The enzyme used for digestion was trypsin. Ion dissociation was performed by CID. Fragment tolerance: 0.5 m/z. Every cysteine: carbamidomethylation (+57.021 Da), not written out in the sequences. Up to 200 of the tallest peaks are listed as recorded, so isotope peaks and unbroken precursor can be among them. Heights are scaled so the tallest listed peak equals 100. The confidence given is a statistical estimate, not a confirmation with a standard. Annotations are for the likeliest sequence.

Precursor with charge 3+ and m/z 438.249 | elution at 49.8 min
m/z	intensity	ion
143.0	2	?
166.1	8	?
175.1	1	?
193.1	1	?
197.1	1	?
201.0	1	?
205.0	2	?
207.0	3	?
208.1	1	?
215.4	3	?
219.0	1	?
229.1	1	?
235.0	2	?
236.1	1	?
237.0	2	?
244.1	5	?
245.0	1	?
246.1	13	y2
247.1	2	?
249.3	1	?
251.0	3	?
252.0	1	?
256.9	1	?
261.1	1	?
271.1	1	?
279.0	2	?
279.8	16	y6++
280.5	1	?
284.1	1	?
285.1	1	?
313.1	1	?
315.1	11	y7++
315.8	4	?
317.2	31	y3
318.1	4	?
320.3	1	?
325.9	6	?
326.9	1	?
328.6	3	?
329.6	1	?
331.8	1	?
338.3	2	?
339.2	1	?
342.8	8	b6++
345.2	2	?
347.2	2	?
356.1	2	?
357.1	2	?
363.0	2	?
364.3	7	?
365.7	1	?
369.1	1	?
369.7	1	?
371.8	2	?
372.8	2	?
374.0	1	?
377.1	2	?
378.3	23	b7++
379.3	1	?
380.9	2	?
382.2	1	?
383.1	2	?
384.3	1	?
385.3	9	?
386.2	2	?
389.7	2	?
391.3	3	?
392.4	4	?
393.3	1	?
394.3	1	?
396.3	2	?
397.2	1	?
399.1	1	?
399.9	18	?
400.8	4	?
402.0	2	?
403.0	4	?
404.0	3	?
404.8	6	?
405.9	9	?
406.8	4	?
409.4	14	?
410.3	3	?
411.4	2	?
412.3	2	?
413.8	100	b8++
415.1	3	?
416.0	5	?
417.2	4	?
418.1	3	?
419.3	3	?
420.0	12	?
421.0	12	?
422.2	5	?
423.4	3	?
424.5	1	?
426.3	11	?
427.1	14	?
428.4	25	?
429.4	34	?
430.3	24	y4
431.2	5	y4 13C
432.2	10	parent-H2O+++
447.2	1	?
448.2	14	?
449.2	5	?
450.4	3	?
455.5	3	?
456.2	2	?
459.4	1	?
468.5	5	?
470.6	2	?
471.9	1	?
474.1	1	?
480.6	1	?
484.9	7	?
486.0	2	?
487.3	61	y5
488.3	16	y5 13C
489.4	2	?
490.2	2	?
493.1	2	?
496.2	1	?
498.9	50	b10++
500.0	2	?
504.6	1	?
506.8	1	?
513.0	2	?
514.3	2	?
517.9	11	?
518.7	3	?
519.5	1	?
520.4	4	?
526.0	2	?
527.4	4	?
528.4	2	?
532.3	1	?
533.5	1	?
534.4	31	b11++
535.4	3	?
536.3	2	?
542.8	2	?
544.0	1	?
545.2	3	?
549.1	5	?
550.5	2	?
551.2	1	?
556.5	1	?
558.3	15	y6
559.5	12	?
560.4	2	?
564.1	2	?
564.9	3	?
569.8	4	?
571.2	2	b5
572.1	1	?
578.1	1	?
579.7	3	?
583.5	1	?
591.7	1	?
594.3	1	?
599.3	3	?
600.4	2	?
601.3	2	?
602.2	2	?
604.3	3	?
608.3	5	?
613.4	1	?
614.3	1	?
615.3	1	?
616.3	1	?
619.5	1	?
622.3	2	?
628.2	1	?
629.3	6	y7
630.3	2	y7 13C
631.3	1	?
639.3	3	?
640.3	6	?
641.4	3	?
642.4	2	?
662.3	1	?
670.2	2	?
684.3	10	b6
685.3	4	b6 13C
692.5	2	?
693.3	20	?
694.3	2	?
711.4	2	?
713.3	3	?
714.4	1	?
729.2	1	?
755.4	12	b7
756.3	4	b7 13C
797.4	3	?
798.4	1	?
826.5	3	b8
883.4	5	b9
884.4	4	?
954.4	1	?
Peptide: GLRDEIAAGIAAR (prob. 99%)
Elemental formula: C55H97N19O18
Calculated mass: 1311.7259 Da
Matched intensity: 45%
Backbone bonds with an ion: 7 of 12
Neutral mass: 1311.725 Da
Residues the ladder does not order: G1-E5, A12-R13